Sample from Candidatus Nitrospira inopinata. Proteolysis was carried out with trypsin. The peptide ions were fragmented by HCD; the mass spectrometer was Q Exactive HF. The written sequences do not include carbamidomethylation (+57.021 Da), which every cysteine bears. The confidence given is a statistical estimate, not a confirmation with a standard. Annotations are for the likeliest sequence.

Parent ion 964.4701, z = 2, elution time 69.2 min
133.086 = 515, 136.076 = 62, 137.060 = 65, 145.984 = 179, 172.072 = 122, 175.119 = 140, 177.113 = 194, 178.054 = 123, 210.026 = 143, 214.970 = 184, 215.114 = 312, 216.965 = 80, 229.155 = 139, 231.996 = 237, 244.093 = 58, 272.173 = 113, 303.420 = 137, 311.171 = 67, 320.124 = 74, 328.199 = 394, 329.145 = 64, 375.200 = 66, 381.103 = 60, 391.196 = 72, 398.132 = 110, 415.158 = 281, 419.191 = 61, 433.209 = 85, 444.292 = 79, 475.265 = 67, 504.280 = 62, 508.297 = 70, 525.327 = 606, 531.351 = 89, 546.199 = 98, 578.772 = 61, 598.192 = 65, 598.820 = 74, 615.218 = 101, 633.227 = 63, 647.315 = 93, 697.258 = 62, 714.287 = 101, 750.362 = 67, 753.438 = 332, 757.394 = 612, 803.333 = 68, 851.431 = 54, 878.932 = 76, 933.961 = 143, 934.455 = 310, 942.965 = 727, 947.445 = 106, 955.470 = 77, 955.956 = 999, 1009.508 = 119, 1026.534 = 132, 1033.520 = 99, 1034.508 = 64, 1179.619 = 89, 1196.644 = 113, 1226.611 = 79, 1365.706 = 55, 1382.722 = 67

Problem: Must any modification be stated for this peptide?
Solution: Yes, it bears carbamylation on the N-terminus.

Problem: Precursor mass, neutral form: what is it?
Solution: 1926.926 Da, i.e. (m/z − 1.00728) × 2.

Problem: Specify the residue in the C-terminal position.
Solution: That is arginine (R).

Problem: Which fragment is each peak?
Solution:
175.119,y1+ +R
272.173,y2+ +P
525.327,y4+ +PR
753.438,y6+ +VE
1026.534,y9+ +ASD
1196.644,y11+ +AV
598.820,y11++
757.394,y14++ +MSV
878.932,y16++ +QD
172.072,b1+ +(carb)-Q
415.158,b3+ +QD
546.199,b4+ +M
633.227,b5+ +S
803.333,b7+ +VA
508.297,y4-NH3+
851.431,y7-NH3+
1009.508,y9-NH3+
1179.619,y11-NH3+
1365.706,y13-NH3+
398.132,b3-NH3+
615.218,b5-H2O+
714.287,b6-H2O+
955.470,precursor-H2O++
955.956,precursor-NH3++
244.093,int. QD

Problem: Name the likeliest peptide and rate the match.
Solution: (carb)-QQDMSVAVASDVEPRPR (good)

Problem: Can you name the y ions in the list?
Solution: y1, y2, y4, y6, y9, y11, y14 and y16.

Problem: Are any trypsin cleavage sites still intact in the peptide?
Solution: Missed cleavages: none.

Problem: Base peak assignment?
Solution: m/z 955.956 is precursor-NH3++: the whole peptide after loss of ammonia.

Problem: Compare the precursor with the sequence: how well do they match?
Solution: Using the theoretical m/z of 964.4682, one obtains an error of +2.0 ppm.